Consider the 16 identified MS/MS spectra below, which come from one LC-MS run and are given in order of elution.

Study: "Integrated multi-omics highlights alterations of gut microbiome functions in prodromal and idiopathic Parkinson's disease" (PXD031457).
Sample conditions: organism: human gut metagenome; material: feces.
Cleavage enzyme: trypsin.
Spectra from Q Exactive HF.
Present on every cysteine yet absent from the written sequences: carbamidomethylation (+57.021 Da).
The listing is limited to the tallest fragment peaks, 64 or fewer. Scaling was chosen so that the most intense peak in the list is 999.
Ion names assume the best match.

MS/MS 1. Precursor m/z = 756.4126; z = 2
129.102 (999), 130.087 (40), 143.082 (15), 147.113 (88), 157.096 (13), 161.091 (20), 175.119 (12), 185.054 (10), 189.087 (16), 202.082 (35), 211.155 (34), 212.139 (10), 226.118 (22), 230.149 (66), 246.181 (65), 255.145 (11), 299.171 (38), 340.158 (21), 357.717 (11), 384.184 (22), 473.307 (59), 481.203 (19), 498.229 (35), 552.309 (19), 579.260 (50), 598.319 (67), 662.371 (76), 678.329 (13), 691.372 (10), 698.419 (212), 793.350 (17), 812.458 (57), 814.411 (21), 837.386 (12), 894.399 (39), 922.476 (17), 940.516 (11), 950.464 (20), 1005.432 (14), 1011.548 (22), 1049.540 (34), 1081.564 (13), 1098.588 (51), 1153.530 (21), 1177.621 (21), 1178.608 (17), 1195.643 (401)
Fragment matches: 129.10 is y1-H2O, 130.09 is y1-NH3, 147.11 is y1, 161.09 is a2, 189.09 is b2, 212.14 is internal TK-H2O, 226.12 is internal PQ, 230.15 is internal TK, 246.18 is y2, 299.17 is b3-H2O, 384.18 is internal PSAQ, 473.31 is y5, 498.23 is internal PSAQN, 552.31 is internal PQGGIV, 598.32 is y12(2+), 662.37 is y13(2+), 698.42 is y7, 812.46 is y8, 814.41 is b8, 940.52 is y9, 1011.55 is y10, 1081.56 is y11-NH3, 1098.59 is y11, 1177.62 is y12-H2O, 1178.61 is y12-NH3, 1195.64 is y12
Assignment: STKPSAQNPQGGIVK, near certain
Precursor error: +0.2 ppm
Residues the ladder does not order: S1-T2, P9-Q10, G11-I13

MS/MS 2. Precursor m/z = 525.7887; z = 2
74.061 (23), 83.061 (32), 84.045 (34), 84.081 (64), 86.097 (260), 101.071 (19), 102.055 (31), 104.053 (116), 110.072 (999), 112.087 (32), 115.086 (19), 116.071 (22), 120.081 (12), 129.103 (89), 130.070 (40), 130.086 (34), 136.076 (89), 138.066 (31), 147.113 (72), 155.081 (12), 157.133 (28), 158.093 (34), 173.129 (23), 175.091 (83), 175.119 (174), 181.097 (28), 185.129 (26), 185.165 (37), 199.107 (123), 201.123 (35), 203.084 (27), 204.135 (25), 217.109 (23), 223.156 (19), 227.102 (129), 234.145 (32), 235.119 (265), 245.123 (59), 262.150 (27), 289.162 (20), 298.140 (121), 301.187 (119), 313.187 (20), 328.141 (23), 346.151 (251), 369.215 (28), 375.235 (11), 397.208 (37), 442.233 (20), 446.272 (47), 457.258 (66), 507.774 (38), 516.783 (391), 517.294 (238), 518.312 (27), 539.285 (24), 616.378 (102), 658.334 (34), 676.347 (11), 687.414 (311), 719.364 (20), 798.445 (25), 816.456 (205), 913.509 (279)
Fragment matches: 84.05 is Imm-E-H2O, 86.10 is Imm-L/I, 102.06 is Imm-E, 110.07 is Imm-H, 112.09 is Imm-R-NH3, 157.13 is internal AI-CO, 158.09 is y1-NH3, 173.13 is internal IS-CO, 175.12 is y1, 185.13 is internal AI, 199.11 is internal PE-CO, 201.12 is internal IS, 217.11 is b2-H2O, 227.10 is internal PE, 235.12 is b2, 245.12 is y2-NH3, 262.15 is y2, 298.14 is internal PEA, 313.19 is internal AVAA, 346.15 is b3-H2O, 375.24 is y3, 397.21 is internal PEAV, 446.27 is y4, 457.26 is y9(2+), 516.78 is p-H2O(2+), 539.29 is internal PEAVAA, 616.38 is y6, 658.33 is b7-H2O, 676.35 is b7, 687.41 is y7, 798.45 is y8-H2O, 816.46 is y8, 913.51 is y9
Assignment: HPEAVAAISR, near certain
Precursor error: +1.0 ppm
Residues the ladder does not order: V5-A6

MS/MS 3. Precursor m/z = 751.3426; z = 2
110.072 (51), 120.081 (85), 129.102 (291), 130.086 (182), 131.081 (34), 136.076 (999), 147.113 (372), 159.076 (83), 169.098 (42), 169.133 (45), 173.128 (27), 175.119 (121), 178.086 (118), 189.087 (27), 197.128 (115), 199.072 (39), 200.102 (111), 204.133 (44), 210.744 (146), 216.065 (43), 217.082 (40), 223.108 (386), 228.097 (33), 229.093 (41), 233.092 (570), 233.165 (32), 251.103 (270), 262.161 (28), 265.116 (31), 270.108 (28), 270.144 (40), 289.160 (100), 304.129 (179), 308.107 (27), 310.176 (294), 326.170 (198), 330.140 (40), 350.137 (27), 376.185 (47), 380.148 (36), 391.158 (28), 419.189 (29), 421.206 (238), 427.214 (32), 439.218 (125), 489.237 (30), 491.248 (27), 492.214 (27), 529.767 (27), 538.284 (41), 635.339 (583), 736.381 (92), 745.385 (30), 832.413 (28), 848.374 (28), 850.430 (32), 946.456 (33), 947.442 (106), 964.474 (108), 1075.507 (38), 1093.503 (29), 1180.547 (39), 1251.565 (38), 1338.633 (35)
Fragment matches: 129.10 is y1-H2O, 130.09 is y1-NH3, 131.08 is internal SA-CO, 136.08 is Imm-Y, 147.11 is y1, 159.08 is internal SA, 169.13 is internal PV-CO, 189.09 is internal SE-CO, 197.13 is internal PV, 199.07 is internal SE-H2O, 217.08 is internal SE, 223.11 is a2, 229.09 is internal NN, 233.09 is b2-H2O, 251.10 is b2, 304.13 is b3-H2O, 310.18 is y2, 326.17 is internal PVE, 330.14 is internal NNT, 391.16 is b4-H2O, 421.21 is y3-H2O, 439.22 is y3, 489.24 is internal PVEY, 538.28 is y4, 635.34 is y5, 736.38 is y6, 832.41 is y7-H2O, 850.43 is y7, 946.46 is y8-H2O, 947.44 is y8-NH3, 964.47 is y8, 1075.51 is y9-H2O, 1180.55 is y10
Assignment: YSASENNTPVEYK, near certain
Precursor error: -1.7 ppm
Residues the ladder does not order: Y1-S2, S4-E5

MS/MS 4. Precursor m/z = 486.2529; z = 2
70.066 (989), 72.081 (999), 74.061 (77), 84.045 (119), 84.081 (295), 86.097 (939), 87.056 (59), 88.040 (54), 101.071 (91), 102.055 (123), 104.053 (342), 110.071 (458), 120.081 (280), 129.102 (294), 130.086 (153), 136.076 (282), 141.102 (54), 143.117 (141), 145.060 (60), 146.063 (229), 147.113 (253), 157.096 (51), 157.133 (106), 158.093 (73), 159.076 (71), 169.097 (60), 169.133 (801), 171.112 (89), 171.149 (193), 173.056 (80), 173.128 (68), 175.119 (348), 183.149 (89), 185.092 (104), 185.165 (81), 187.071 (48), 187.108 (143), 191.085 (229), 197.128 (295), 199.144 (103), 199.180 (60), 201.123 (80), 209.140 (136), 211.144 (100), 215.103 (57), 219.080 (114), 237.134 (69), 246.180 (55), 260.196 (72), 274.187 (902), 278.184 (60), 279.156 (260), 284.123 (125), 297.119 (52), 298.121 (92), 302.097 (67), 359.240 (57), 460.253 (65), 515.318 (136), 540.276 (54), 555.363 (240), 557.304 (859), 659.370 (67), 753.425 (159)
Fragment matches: 70.07 is Imm-P, 72.08 is Imm-V, 88.04 is Imm-D, 104.05 is Imm-M, 141.10 is internal PA-CO, 157.10 is internal SP-CO, 158.09 is y1-NH3, 159.08 is internal AD-CO, 169.10 is internal PA, 169.13 is internal PV-CO, 175.12 is y1, 185.09 is internal SP, 187.07 is internal AD, 187.11 is internal DV-CO, 191.09 is a2, 197.13 is internal PV, 215.10 is internal DV, 219.08 is b2, 274.19 is y2, 279.16 is y5(2+), 284.12 is internal PAD, 298.12 is b3-H2O, 460.25 is y4, 540.28 is y5-NH3, 557.30 is y5, 753.43 is y7
Assignment: MSPVPADVR, near certain
Precursor error: +0.7 ppm
Residues the ladder does not order: M1-S2, P3-V4, A6-D7

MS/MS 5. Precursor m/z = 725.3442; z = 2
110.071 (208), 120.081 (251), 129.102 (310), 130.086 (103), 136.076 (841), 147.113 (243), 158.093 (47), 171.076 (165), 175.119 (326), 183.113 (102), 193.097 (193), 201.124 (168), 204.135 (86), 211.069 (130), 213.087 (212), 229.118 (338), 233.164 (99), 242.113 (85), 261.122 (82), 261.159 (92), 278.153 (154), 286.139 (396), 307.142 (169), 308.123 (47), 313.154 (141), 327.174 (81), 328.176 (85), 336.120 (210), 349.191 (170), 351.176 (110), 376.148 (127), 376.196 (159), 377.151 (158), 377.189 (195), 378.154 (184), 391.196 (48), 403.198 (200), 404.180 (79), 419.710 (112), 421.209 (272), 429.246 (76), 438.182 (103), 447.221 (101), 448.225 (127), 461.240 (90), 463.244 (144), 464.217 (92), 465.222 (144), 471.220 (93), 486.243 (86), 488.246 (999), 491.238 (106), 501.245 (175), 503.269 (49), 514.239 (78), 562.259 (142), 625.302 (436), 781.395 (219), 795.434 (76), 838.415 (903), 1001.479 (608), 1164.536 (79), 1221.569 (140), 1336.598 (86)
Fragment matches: 110.07 is Imm-H, 136.08 is Imm-Y, 158.09 is y1-NH3, 175.12 is y1, 201.12 is a2, 229.12 is b2, 286.14 is b3, 336.12 is internal DGY, 351.18 is internal GGVH, 391.20 is y3, 419.71 is y8(2+), 471.22 is y4-NH3, 488.25 is y4, 501.25 is y9(2+), 625.30 is y5, 781.40 is y7, 838.42 is y8, 1001.48 is y9, 1164.54 is y10, 1221.57 is y11, 1336.60 is y12
Assignment: LDGYYGGVHPSER, near certain
Precursor error: +3.7 ppm
Residues the ladder does not order: G7-V8, S11-E12

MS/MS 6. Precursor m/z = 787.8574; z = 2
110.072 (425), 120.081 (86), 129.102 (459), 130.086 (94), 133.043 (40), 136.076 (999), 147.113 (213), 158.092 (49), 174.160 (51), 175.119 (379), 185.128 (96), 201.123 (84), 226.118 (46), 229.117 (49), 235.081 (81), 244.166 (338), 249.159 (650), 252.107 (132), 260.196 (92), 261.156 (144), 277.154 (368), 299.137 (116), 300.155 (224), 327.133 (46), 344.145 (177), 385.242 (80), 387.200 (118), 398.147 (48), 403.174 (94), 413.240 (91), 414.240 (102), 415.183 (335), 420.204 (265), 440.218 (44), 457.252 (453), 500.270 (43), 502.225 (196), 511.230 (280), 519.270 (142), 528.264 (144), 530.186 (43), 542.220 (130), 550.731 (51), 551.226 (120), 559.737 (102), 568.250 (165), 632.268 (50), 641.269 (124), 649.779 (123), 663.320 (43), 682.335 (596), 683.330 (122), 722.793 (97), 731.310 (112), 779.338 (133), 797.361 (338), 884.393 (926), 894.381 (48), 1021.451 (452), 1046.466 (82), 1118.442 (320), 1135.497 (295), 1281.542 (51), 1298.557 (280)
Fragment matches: 110.07 is Imm-H, 136.08 is Imm-Y, 158.09 is y1-NH3, 175.12 is y1, 249.16 is a2, 252.11 is internal NH, 277.15 is b2, 299.14 is internal YY-CO, 327.13 is internal YY, 403.17 is y4-NH3, 420.20 is y4, 440.22 is b3, 502.23 is y9-H2O(2+), 511.23 is y9(2+), 519.27 is y5, 559.74 is y10-NH3(2+), 568.25 is y10(2+), 641.27 is y11-NH3(2+), 649.78 is y11(2+), 682.34 is y6, 731.31 is y12(2+), 779.34 is p-NH3(2+), 797.36 is y7, 884.39 is y8, 1021.45 is y9, 1135.50 is y10, 1281.54 is y11-NH3, 1298.56 is y11
Assignment: IYYNHSDYVGGMR, near certain
Precursor error: +1.2 ppm
Residues the ladder does not order: G10-M12

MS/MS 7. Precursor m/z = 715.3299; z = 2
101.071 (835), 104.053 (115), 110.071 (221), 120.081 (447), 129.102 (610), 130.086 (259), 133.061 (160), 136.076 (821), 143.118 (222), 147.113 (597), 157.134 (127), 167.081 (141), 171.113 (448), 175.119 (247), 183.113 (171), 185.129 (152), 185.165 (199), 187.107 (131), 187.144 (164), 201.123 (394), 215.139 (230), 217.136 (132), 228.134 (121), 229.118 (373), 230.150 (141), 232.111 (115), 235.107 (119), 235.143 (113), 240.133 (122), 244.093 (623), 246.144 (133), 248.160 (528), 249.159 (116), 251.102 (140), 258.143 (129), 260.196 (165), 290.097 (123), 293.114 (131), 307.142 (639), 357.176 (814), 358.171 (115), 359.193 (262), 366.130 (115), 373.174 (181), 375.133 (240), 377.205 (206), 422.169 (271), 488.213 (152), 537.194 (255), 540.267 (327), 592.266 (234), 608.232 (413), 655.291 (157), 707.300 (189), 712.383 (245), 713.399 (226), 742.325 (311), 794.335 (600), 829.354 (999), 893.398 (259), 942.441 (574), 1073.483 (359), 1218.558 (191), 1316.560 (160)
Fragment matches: 101.07 is Imm-Q, 104.05 is Imm-M, 129.10 is y1-H2O, 130.09 is y1-NH3, 136.08 is Imm-Y, 147.11 is y1, 201.12 is a2, 229.12 is b2, 230.15 is y2-H2O, 244.09 is internal DQ, 248.16 is y2, 290.10 is internal SSD, 293.11 is internal YE, 357.18 is b3, 359.19 is y3-H2O, 366.13 is internal SDY, 375.13 is internal DQM, 377.21 is y3, 488.21 is b4, 540.27 is y4, 592.27 is y10-H2O(2+), 655.29 is y5, 742.33 is y6, 829.35 is y7, 942.44 is y8, 1073.48 is y9, 1316.56 is y11
Assignment: IDQMLSSDYETK, near certain
Precursor error: +0.7 ppm
Residues the ladder does not order: none

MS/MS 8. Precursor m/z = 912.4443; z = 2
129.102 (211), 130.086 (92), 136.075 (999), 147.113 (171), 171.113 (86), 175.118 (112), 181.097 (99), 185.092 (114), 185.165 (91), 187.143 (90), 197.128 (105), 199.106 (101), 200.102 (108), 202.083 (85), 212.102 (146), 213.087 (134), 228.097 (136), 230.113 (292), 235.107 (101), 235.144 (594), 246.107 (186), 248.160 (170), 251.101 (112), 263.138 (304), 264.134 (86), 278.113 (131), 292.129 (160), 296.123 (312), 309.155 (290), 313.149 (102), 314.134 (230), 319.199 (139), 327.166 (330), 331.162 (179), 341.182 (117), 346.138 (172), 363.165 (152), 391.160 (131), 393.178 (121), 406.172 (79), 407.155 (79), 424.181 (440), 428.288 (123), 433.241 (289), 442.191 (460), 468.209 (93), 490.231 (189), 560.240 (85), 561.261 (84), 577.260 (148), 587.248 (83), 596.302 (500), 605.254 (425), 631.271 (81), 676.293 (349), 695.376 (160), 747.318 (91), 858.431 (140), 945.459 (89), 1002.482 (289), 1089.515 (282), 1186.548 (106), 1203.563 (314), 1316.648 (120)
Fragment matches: 129.10 is y1-H2O, 130.09 is y1-NH3, 136.08 is Imm-Y, 147.11 is y1, 228.10 is internal SGT-H2O, 235.14 is a2, 246.11 is internal SGT, 248.16 is y2, 263.14 is b2, 319.20 is y3, 433.24 is y4, 490.23 is b5-H2O, 596.30 is y5, 695.38 is y6, 858.43 is y7, 945.46 is y8, 1002.48 is y9, 1089.52 is y10, 1186.55 is y11-NH3, 1203.56 is y11, 1316.65 is y12
Assignment: VYSGTLNSGSYVYNATK, near certain
Precursor error: +0.2 ppm
Residues the ladder does not order: V1-Y2, S3-T5

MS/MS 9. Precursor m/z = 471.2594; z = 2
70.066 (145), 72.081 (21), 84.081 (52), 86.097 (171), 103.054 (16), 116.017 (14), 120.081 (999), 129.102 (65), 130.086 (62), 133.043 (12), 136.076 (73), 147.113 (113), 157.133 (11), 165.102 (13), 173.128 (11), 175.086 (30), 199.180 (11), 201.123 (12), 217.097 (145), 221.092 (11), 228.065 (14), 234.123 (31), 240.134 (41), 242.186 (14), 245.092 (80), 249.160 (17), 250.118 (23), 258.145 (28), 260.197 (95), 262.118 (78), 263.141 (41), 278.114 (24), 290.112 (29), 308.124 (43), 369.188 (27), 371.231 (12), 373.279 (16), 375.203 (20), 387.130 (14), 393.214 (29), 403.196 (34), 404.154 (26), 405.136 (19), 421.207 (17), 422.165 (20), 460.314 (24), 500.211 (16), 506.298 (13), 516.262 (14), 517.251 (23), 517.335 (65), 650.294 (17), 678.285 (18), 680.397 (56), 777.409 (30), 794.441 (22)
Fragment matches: 84.08 is Imm-K-NH3, 86.10 is Imm-L/I, 120.08 is Imm-F, 129.10 is y1-H2O, 130.09 is y1-NH3, 136.08 is Imm-Y, 147.11 is y1, 173.13 is internal SI-CO, 201.12 is internal SI, 221.09 is internal YG, 234.12 is a2, 240.13 is internal GSI-H2O, 242.19 is y2-H2O, 245.09 is b2-NH3, 250.12 is internal NY-CO, 258.15 is internal GSI, 260.20 is y2, 262.12 is b2, 278.11 is internal NY, 290.11 is internal YGS-H2O, 308.12 is internal YGS, 371.23 is internal GSII, 373.28 is y3, 421.21 is internal YGSI, 422.17 is internal NYGS, 460.31 is y4, 517.34 is y5, 680.40 is y6, 777.41 is y7-NH3, 794.44 is y7
Assignment: FNYGSIIK, near certain
Precursor error: +2.6 ppm
Residues the ladder does not order: none

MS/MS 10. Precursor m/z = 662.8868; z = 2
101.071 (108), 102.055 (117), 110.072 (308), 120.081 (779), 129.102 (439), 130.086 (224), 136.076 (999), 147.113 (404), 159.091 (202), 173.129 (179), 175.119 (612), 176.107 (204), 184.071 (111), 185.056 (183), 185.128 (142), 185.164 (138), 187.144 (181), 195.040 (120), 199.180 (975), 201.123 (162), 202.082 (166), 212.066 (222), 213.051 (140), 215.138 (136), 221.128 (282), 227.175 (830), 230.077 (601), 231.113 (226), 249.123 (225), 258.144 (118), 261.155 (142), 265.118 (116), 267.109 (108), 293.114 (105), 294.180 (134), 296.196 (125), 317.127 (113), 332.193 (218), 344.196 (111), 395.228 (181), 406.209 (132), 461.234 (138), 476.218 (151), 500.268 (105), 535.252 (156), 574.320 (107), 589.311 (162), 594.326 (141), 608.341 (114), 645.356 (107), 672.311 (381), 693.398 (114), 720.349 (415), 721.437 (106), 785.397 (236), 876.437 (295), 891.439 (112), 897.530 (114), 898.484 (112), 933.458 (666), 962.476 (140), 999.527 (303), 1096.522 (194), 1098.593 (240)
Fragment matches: 101.07 is Imm-Q, 102.06 is Imm-E, 110.07 is Imm-H, 129.10 is y1-H2O, 130.09 is y1-NH3, 147.11 is y1, 199.18 is a2, 227.18 is b2, 258.14 is y2-NH3, 406.21 is y3, 500.27 is y8(2+), 535.25 is y4, 672.31 is y5, 785.40 is y6, 898.48 is y7, 999.53 is y8, 1098.59 is y9
Assignment: ILVTLLHEMQK, near certain
Precursor error: +0.5 ppm
Residues the ladder does not order: M9-Q10

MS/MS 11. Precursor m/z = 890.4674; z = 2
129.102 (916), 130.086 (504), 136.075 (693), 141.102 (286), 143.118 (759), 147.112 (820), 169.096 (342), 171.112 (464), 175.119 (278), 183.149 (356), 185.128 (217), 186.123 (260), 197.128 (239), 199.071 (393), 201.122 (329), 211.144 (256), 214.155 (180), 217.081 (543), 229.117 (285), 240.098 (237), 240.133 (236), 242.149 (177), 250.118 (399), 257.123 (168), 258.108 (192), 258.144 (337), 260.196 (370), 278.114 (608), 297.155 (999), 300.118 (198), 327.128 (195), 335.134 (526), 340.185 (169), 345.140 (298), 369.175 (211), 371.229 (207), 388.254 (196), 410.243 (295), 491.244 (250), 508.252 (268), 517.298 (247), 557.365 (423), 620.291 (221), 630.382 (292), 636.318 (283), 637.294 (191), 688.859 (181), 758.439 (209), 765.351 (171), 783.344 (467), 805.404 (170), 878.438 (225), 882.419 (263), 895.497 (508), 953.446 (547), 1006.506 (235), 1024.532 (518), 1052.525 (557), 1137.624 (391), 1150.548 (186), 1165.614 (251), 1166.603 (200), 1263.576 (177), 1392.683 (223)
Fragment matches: 129.10 is y1-H2O, 130.09 is y1-NH3, 143.12 is a2, 147.11 is y1, 171.11 is b2, 240.13 is b3-H2O, 258.14 is b3, 260.20 is y2, 327.13 is internal SEQ-H2O, 345.14 is internal SEQ, 369.18 is b4-H2O, 371.23 is y3-NH3, 388.25 is y3, 508.25 is internal QIEH, 517.30 is y4, 630.38 is y5, 688.86 is y11-NH3(2+), 758.44 is y6, 805.40 is y13(2+), 895.50 is y7, 1024.53 is y8, 1137.62 is y9, 1150.55 is b10, 1392.68 is b12
Assignment: GISEQQIEHQLEQIK, near certain
Precursor error: +2.2 ppm
Residues the ladder does not order: G1-I2, E4-Q6

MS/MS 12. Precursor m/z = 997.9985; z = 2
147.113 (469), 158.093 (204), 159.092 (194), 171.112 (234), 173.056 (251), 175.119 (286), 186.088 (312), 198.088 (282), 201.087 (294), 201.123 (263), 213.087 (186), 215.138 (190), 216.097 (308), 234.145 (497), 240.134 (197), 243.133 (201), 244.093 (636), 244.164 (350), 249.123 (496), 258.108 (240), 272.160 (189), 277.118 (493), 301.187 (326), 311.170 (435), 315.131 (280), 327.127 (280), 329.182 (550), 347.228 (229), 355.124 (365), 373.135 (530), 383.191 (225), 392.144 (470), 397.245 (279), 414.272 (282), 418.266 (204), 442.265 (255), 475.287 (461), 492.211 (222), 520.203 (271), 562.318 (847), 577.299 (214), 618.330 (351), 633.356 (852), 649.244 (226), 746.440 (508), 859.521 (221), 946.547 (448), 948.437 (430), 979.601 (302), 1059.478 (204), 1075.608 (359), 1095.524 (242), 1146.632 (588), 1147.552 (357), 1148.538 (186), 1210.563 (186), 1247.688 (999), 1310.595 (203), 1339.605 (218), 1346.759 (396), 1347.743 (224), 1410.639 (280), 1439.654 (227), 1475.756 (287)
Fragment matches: 147.11 is y1, 173.06 is internal DG, 198.09 is internal ASG-H2O, 201.09 is internal AE, 201.12 is internal VT, 216.10 is internal ASG, 234.15 is y2, 244.09 is internal DGA, 249.12 is a2, 258.11 is internal GAE, 272.16 is internal VTA, 277.12 is b2, 329.18 is internal LASG, 347.23 is y3, 373.14 is internal EDGA, 392.14 is b3, 418.27 is y4, 475.29 is y5, 492.21 is a5, 520.20 is b5, 562.32 is y6, 633.36 is y7, 649.24 is b6, 746.44 is y8, 859.52 is y9, 946.55 is y10, 1075.61 is y11, 1146.63 is y12, 1247.69 is y13, 1346.76 is y14
Assignment: FEDGAEVTAESLLASGAISK, near certain
Precursor error: -1.0 ppm
Residues the ladder does not order: F1-E2, G4-A5

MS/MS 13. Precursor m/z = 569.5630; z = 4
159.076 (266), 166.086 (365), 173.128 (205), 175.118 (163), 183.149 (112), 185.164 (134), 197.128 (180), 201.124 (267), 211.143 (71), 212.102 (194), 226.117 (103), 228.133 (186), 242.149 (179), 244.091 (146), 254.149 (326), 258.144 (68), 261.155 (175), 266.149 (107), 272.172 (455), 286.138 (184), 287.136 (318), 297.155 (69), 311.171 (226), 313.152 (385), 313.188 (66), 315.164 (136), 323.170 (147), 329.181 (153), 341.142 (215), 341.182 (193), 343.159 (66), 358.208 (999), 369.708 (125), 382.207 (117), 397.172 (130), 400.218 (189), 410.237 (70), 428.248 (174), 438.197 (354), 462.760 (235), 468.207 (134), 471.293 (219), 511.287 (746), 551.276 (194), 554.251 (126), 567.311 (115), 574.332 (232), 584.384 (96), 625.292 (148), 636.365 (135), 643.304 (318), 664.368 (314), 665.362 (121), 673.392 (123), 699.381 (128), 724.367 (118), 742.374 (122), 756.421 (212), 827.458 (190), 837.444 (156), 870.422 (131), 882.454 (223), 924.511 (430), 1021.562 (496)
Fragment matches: 159.08 is b2, 173.13 is internal SL-CO, 183.15 is internal LP-CO, 201.12 is internal SL, 211.14 is internal LP, 212.10 is internal PN, 226.12 is internal PAG, 228.13 is internal VQ, 242.15 is internal QL, 244.09 is internal GDA, 261.16 is y2, 266.15 is internal PPA, 286.14 is internal LGD, 287.14 is b3, 313.19 is internal AQL, 323.17 is internal PPAG, 341.18 is y3-NH3, 343.16 is internal GDAV, 358.21 is y3, 369.71 is y7-H2O(2+), 382.21 is b4-H2O, 400.22 is b4, 438.20 is internal PPAGD, 462.76 is y9(2+), 471.29 is y4, 511.29 is y10(2+), 554.25 is b6-H2O, 567.31 is internal PAGDIL, 584.38 is y5, 625.29 is b7-H2O, 643.30 is b7, 724.37 is b8-H2O, 742.37 is b8, 756.42 is y7, 827.46 is y8, 870.42 is b9, 924.51 is y9, 1021.56 is y10
Assignment: SAQLGDAVQLASLPPAGDILPNK, near certain
Precursor error: +0.4 ppm
Residues the ladder does not order: S1-A2, G5-A7, L10-L13, G17-D18, N22-K23

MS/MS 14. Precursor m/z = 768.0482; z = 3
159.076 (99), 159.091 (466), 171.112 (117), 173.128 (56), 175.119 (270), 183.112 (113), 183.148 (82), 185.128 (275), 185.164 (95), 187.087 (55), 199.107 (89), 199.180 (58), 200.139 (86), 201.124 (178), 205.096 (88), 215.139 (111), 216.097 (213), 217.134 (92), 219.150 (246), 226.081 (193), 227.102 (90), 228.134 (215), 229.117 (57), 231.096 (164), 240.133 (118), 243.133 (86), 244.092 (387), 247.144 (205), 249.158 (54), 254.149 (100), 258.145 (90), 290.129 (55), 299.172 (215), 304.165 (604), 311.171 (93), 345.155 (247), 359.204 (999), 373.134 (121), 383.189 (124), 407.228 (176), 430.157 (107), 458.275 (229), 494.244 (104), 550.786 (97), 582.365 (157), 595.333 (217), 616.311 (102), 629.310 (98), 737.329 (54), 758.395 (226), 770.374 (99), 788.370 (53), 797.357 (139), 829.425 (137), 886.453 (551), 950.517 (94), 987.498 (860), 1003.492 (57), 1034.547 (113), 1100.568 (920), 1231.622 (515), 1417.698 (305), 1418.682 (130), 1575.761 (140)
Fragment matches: 159.08 is internal SA, 159.09 is Imm-W, 171.11 is internal GI, 173.13 is internal IS-CO, 175.12 is y1, 183.11 is internal IS-H2O, 185.13 is b2, 200.14 is internal LN-CO, 201.12 is internal IS, 215.14 is internal LT, 216.10 is internal NE-CO, 226.08 is internal NE-H2O, 228.13 is internal LN, 240.13 is internal GIS-H2O, 244.09 is internal NE, 258.15 is internal GIS, 299.17 is b3, 345.16 is internal SAW, 359.20 is y3, 373.13 is internal NEE, 430.16 is internal NEEG, 458.28 is y4, 494.24 is y9(2+), 550.79 is y10(2+), 595.33 is y5, 616.31 is y11(2+), 758.40 is y6, 797.36 is b8-NH3, 829.43 is y7, 886.45 is y8, 987.50 is y9, 1100.57 is y10, 1231.62 is y11, 1417.70 is y12, 1575.76 is y14
Assignment: ALNEEGISAWMLTGAYHVPSR, near certain
Precursor error: +0.7 ppm
Residues the ladder does not order: A1-L2, E4-I7, S8-A9, P19-S20

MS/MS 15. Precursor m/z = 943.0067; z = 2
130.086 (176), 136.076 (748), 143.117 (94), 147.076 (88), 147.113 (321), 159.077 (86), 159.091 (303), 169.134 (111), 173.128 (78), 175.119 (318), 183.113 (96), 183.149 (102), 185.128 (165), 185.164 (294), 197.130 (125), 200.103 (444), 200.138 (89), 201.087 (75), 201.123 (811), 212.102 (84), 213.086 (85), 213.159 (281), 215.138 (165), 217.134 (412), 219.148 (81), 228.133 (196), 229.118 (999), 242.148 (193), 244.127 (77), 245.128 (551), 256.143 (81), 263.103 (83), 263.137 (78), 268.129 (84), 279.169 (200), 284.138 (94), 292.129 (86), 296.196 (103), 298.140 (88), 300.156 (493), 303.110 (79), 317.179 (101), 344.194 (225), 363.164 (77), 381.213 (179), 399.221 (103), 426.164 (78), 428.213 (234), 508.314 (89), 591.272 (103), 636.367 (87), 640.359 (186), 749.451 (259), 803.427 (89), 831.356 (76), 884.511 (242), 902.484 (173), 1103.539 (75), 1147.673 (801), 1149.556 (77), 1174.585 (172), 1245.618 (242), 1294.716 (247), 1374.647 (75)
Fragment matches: 130.09 is y1-NH3, 136.08 is Imm-Y, 147.11 is y1, 185.13 is internal LA, 197.13 is internal TI-H2O, 200.10 is internal AQ, 201.12 is a2, 215.14 is internal TI, 217.13 is internal FP-CO, 229.12 is b2, 242.15 is internal LQ, 245.13 is internal FP, 263.14 is internal YV, 292.13 is internal QY, 300.16 is b3, 363.16 is internal AQY, 399.22 is internal PSTI, 428.21 is b4, 508.31 is y4, 591.27 is b5, 636.37 is y5, 749.45 is y6, 1147.67 is y10, 1294.72 is y11
Assignment: DLAQYFPSTILQYVVK, near certain
Precursor error: -2.4 ppm
Residues the ladder does not order: D1-L2, P7-I10, Y13-V15

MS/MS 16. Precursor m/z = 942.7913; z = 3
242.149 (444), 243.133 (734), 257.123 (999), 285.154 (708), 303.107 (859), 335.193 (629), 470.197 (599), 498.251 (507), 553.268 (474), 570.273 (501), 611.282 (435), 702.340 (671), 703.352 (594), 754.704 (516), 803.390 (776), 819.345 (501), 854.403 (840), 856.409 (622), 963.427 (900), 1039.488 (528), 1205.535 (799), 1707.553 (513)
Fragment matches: 243.13 is internal EL, 257.12 is b3, 335.19 is y3, 498.25 is y4, 553.27 is b6-NH3, 702.34 is y6, 803.39 is y7, 963.43 is y8, 1039.49 is b10, 1205.54 is y10
Assignment: ANAAELPWGEIGVDVVLECTGFYTSK, very likely
Precursor error: -2.2 ppm
Residues the ladder does not order: A1-A3, A4-E10, I11-V16, L17-E18, G21-F22, T24-K26